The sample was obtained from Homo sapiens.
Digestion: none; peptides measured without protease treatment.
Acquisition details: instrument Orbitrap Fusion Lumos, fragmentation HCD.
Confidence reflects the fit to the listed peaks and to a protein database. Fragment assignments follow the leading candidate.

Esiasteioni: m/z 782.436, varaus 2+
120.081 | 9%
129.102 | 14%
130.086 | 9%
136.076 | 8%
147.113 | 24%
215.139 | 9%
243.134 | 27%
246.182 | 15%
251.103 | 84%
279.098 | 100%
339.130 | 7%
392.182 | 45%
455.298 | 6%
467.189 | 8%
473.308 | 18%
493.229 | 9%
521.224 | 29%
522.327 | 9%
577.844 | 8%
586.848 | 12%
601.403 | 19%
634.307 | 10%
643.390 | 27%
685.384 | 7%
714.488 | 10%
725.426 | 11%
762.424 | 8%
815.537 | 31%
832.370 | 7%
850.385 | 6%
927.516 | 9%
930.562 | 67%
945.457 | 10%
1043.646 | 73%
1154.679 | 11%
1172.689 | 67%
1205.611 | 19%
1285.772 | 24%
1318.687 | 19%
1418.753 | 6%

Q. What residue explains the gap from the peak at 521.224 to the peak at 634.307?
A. The residue mass of leucine or isoleucine (L/I) is 113.084, which matches the gap of 113.083.

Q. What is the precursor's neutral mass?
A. The neutral mass is 1562.857 Da, from (m/z − 1.00728) × 2.

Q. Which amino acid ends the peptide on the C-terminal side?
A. The residue is lysine (K).

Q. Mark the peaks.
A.
y1-18 129.10
y1-17 130.09
imm Y 136.08
y1 147.11
internal TI 215.14
internal LE 243.13
y2 246.18
a2 251.10
b2 279.10
b3 392.18
y4-18 455.30
y4 473.31
a4 493.23
b4 521.22
y9(2+) 522.33
y10-18(2+) 577.84
y10(2+) 586.85
y5 601.40
b5 634.31
y11(2+) 643.39
y6 714.49
y7 815.54
b7-18 832.37
b7 850.39
y8 930.56
b8-18 945.46
y9 1043.65
y10-18 1154.68
y10 1172.69
b10 1205.61
y11 1285.77
b11 1318.69

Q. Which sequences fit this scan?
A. DYLELDTIKNLVK
Est. probability: 99%

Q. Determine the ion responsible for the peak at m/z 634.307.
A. The peak at m/z 634.307 is assigned to b5, which represents the first 5 residues (DYLEL), charge 1+.

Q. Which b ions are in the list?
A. b2, b3, b4, b5, b7, b10 and b11.

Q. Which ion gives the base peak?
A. For m/z 279.098, the assignment is b2: the first 2 residues (DY), charge 1+.

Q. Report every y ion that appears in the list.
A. y1, y2, y4, y5, y6, y7, y8, y9, y10 and y11.